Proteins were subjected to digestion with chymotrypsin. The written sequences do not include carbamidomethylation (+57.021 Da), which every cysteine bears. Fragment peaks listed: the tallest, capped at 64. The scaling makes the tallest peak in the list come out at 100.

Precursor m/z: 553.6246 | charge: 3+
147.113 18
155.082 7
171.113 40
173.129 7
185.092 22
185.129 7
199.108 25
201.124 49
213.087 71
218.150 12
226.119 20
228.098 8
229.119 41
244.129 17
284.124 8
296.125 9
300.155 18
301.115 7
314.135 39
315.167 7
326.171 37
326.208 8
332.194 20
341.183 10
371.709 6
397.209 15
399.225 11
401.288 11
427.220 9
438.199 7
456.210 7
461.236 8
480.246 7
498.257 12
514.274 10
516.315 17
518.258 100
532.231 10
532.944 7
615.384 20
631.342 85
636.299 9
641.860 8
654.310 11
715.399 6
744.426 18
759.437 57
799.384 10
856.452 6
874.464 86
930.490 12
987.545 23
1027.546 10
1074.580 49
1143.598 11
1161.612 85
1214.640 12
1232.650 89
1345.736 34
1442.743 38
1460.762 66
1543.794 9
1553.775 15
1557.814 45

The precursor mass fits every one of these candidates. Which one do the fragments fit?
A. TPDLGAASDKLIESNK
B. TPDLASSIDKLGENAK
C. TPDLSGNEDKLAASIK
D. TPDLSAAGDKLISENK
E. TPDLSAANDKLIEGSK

TPDLASSIDKLGENAK, choice B. Matched b and y ions stand at 8 for A, 19 for B, 8 for C, 9 for D and 9 for E.

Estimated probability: 0.99
Peak annotations: y1 (147.113); a2 (171.113); PD-CO internal (185.092); LA internal (185.129); b2 (199.108); y2-NH3 (201.124); PD internal (213.087); y2 (218.150); DL internal (229.119); DK internal (244.129); b3-H2O (296.125); DLA internal (300.155); GEN internal (301.115); b3 (314.135); y3-NH3 (315.167); PDL internal (326.171); y3 (332.194); y7-NH3^2 (371.709); PDLA internal (397.209); a4 (399.225); b4 (427.220); y4 (461.236); b5-H2O (480.246); b5 (498.257); y5 (518.258); y6 (631.342); b7-H2O (654.310); y7 (759.437); y8-H2O (856.452); y8 (874.464); y9 (987.545); y10 (1074.580); y11-H2O (1143.598); y11 (1161.612); y12-H2O (1214.640); y12 (1232.650); y13 (1345.736); y14-H2O (1442.743); y14 (1460.762); y15 (1557.814)